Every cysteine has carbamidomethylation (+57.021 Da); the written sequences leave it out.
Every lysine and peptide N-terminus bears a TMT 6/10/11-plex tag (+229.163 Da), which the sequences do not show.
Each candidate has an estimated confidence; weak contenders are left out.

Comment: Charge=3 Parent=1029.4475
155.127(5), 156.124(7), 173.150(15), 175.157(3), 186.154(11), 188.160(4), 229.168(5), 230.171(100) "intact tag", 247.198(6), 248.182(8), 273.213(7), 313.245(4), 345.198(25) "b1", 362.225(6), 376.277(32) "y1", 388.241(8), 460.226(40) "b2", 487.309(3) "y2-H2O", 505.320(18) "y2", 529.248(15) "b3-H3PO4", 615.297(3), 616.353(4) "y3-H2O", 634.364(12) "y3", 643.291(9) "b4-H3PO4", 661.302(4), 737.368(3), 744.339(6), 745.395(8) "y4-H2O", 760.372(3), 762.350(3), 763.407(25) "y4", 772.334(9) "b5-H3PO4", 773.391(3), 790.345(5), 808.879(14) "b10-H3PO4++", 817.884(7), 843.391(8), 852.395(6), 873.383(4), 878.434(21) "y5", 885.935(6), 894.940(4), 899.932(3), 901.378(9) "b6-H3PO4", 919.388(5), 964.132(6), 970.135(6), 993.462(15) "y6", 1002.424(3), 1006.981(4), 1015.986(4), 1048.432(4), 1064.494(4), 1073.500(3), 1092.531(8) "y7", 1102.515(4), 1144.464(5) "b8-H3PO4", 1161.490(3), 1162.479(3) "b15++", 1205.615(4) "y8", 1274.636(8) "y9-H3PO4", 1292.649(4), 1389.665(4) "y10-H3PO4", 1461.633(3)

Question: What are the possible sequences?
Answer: DDS[Phospho]NEEENKDS[Phospho]LVDDEEEK
Probability correct: 0.99